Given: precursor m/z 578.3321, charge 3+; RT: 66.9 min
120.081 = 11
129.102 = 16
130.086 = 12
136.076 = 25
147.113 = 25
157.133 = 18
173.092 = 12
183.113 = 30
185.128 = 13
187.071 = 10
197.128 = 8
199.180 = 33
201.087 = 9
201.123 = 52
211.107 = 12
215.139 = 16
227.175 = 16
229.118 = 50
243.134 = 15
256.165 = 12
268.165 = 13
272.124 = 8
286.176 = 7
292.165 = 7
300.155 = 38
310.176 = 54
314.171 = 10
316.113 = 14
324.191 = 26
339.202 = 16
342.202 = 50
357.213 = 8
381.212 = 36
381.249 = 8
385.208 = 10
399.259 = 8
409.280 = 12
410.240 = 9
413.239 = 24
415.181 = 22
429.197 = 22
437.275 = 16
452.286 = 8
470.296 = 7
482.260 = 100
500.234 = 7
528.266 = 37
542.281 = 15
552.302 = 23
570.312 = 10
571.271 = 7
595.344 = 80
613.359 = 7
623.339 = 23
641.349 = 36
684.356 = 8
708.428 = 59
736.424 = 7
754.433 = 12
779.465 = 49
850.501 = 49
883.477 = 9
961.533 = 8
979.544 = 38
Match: EVLIDAIEAALITAYK (prob. 99%)
PTMs: none | Elemental formula: C80H133N17O25 | Calculated monoisotopic mass: 1731.9659 Da | Matched intensity: 84% | Bond coverage: 13 of 15 | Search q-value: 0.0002 | Protein match: Transcription termination/antitermination protein NusA (nusA, L7VMW8) | Position in protein: 21-36 | Observed mass: 1731.974 Da
Fragment matches: y1-H2O+ (129.10), y1-NH3+ (130.09), imm(Y) (136.08), y1+ (147.11), internal AI-CO (157.13), internal TA (173.09), internal AI (185.13), internal DA (187.07), internal IT-H2O (197.13), internal LI-CO (199.18), internal EA (201.09), a2+ (201.12), b2-H2O+ (211.11), internal IT (215.14), internal LI (227.18), b2+ (229.12), internal IE (243.13), internal AAL (256.17), internal ITA-H2O (268.17), internal EAA (272.12), internal ITA (286.18), y2-H2O+ (292.17), internal IDA (300.16), y2+ (310.18), internal AIE (314.17), b3-H2O+ (324.19), b3+ (342.20), y3+ (381.21), internal AIEA (385.21), internal ALIT (399.26), internal LIDA (413.24), internal DAIE (429.20), b4-H2O+ (437.28), y4+ (482.26), b5-H2O+ (552.30), b5+ (570.31), y5+ (595.34), b6-H2O+ (623.34), b6+ (641.35), y6+ (708.43), b7-H2O+ (736.42), b7+ (754.43), y7+ (779.47), y8+ (850.50), b8+ (883.48), y9-H2O+ (961.53), y9+ (979.54)

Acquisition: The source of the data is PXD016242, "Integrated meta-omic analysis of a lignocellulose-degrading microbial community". The sample: organism: SEM1b microbial consortium (Ruminiclostridium thermocellum, Coprothermobacter proteolyticus, Methanothermobacter thermautotrophicus and others); material: cells from culture; medium: spruce cellulose medium; time: 18 h. Proteolysis: trypsin. The measurements used Q Exactive as the mass spectrometer and HCD for fragmentation.